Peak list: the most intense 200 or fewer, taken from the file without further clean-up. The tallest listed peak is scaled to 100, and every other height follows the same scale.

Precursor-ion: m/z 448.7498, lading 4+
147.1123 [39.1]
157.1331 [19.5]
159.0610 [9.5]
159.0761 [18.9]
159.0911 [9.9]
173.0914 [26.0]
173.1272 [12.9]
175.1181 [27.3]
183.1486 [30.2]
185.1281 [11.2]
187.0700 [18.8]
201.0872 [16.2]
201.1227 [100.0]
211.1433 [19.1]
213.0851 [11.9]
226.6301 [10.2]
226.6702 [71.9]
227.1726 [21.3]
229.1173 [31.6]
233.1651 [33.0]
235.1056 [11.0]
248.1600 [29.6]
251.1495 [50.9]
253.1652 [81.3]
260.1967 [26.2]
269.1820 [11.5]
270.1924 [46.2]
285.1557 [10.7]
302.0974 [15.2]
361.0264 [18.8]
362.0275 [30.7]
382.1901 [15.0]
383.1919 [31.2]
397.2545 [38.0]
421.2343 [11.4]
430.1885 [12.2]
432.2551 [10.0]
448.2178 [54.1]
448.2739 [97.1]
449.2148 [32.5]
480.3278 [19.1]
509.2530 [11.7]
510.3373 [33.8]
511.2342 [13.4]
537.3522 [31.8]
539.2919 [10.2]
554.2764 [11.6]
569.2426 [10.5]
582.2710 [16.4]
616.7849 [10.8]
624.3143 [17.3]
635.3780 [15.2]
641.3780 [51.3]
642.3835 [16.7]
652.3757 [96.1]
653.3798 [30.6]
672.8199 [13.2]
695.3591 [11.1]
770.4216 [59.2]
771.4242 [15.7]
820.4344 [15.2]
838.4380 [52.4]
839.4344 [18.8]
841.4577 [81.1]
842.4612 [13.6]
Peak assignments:
147.1123: y1
260.1967: y2
397.2545: y3
510.3373: y4
641.3780: y5
770.4216: y6
841.4577: y7
421.2343: y7++
270.1924: b2
480.3278: b4
537.3522: b5
652.3757: b6
838.4380: b8
253.1652: b2-NH3
175.1181: b3-H2O++
820.4344: b8-H2O
157.1331: LA-CO internal
159.0761: DA-CO internal
173.0914: AE-CO internal
183.1486: PL-CO internal
185.1281: LA internal
187.0700: DA internal
201.0872: AE internal
201.1227: DL-CO internal
211.1433: PL internal
229.1173: DL internal
251.1495: LH internal
302.0974: DAD internal
382.1901: MLH internal
383.1919: PLGD internal
511.2342: EMLH internal
642.3835: y5 iso1
653.3798: b6 iso1
771.4242: y6 iso1
839.4344: b8 iso1
842.4612: y7 iso1
Peptide: LRPLGDADLAEMLHLK 99%
Formula: C79H134N22O23S; Calculated mass: 1790.9713 Da; Precursor mass error: -0.7 ppm; Matched intensity: 66%; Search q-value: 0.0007; Precursor neutral mass: 1790.970 Da

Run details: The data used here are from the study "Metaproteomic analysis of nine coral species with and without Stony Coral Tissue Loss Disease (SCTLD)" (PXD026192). Digestion enzyme: trypsin. Analysis was carried out on Orbitrap Fusion Lumos.